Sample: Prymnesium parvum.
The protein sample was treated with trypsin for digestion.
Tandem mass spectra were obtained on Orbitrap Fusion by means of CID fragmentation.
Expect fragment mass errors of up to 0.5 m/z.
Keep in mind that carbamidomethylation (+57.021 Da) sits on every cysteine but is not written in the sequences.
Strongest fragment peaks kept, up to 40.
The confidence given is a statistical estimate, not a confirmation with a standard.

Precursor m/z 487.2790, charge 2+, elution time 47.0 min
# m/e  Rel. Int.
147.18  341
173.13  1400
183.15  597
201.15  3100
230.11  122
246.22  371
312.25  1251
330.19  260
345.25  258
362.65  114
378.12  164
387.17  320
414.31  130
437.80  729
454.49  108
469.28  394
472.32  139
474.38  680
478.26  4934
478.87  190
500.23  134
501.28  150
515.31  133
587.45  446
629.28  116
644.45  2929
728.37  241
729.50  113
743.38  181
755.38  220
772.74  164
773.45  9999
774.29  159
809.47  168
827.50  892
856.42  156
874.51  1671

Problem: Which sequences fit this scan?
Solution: VTEGLEVVK (99%)

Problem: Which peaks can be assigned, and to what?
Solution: y7+ = 773.45, parent-H2O++ = 478.26, b2+ = 201.15, y6+ = 644.45, y8+ = 874.51, a2+ = 173.13, b3-H2O+ = 312.25, b8+ = 827.50, y8++ = 437.80, y4+ = 474.38, b2-H2O+ = 183.15, y5+ = 587.45, y2+ = 246.22, y1+ = 147.18, b4+ = 387.17, b3+ = 330.19, y3+ = 345.25, b7+ = 728.37, y7-H2O+ = 755.38, b8-H2O+ = 809.47, y7+ 13C = 774.29, b7+ 13C = 729.50

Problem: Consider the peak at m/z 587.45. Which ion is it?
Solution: The peak at m/z 587.45 is y5+: the last 5 residues (LEVVK), charge 1+.

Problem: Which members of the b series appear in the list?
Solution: b2, b3, b4, b7 and b8.

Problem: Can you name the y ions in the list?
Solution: y1, y2, y3, y4, y5, y6, y7 and y8.